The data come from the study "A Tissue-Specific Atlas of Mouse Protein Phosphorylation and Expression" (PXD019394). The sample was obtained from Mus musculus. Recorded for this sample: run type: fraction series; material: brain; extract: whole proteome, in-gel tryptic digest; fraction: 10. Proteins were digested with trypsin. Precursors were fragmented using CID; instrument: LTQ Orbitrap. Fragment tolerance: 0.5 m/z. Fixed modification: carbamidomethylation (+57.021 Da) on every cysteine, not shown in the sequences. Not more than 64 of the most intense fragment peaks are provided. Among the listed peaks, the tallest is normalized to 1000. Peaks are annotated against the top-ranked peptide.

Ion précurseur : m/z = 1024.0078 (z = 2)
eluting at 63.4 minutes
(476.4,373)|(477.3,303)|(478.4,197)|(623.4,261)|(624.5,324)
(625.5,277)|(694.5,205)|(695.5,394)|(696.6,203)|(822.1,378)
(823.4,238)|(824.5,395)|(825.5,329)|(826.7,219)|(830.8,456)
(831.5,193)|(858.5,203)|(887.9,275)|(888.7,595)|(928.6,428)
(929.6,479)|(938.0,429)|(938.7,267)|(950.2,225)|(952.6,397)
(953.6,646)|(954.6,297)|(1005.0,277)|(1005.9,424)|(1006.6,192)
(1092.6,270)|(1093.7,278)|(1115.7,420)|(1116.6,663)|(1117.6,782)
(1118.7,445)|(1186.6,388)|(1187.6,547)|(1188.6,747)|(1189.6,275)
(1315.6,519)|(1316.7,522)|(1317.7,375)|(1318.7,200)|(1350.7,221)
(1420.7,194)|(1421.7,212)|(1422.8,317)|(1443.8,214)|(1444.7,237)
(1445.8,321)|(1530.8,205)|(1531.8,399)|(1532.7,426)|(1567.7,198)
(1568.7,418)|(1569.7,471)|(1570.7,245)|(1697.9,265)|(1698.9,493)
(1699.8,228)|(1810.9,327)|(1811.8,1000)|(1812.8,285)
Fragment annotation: nothing assigned
Top hit: not identified